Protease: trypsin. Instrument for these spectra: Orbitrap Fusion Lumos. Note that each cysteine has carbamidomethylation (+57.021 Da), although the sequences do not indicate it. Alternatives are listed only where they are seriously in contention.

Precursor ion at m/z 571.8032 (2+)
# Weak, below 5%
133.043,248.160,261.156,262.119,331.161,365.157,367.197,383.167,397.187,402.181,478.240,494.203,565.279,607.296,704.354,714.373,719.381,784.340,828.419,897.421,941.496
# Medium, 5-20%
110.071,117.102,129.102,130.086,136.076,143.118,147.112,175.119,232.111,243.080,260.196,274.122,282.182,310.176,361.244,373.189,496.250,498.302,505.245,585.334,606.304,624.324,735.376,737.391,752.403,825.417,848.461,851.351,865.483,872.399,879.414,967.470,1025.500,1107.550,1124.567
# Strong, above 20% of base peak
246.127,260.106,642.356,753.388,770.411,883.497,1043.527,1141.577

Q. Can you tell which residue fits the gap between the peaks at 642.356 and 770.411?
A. A residue mass of 128.059, that of glutamine (Q), matches the observed gap of 128.055.

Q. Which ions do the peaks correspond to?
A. 110.07 (Imm-H), 129.10 (y1-H2O), 130.09 (y1-NH3), 133.04 (Imm-C(cam)), 147.11 (y1), 232.11 (a2), 246.13 (internal CL-CO), 260.11 (b2), 260.20 (y2), 274.12 (internal CL), 361.24 (y3), 373.19 (b3), 383.17 (b7-NH3++), 402.18 (internal CLQ), 498.30 (y4), 585.33 (y5), 642.36 (y6), 752.40 (y7-H2O), 753.39 (y7-NH3), 770.41 (y7), 865.48 (y8-H2O), 883.50 (y8), 1043.53 (y9)

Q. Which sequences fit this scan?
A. VCLQGSHTLK, probability 0.99

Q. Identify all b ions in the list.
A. b2 and b3.

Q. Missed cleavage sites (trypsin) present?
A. Missed cleavages: none.

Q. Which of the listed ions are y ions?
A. y1, y2, y3, y4, y5, y6, y7, y8 and y9.

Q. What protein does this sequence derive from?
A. RRM domain-containing protein (g.16181, A0A1B6F5T8, Cuerna arida), residues 165 to 174; number of other genes with the same peptide: 1.